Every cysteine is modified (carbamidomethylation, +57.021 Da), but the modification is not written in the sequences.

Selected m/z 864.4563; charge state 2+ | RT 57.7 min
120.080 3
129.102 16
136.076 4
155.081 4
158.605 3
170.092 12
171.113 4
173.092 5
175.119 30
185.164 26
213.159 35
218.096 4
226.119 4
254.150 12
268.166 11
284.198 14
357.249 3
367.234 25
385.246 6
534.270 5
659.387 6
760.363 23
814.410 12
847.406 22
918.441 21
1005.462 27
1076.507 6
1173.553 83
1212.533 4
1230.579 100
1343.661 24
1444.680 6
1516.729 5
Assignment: IVATLGPASAAPEM(ox)VER [98%]
PTMs: oxidation on M14 | Chemical formula: C74H126N20O25S | Monoisotopic mass: 1726.8924 Da | Error: +3.3 ppm | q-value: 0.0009
Interpreted peaks:
y12	1230.579
y11	1173.553
b2	213.159
y1	175.119
y9	1005.462
a2	185.164
b4-H2O	367.234
y13	1343.661
y7	847.406
y8	918.441
b3	284.198
int(LGP)	268.166
b4	385.246
y10	1076.507
int(AT)	173.092
int(GPA)	226.119
int(GP)	155.081
int(VA)	171.113
a4	357.249

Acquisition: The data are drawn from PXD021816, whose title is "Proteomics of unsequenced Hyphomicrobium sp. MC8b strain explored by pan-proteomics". The specimen is from Hyphomicrobium sp. MC8b. Conditions of this sample: strain: MC8b; material: cells; medium: mineral minimal medium; time: exponential phase; genome: PRJEB40967. Protease for the digest: trypsin. MS instrument: Q Exactive HF.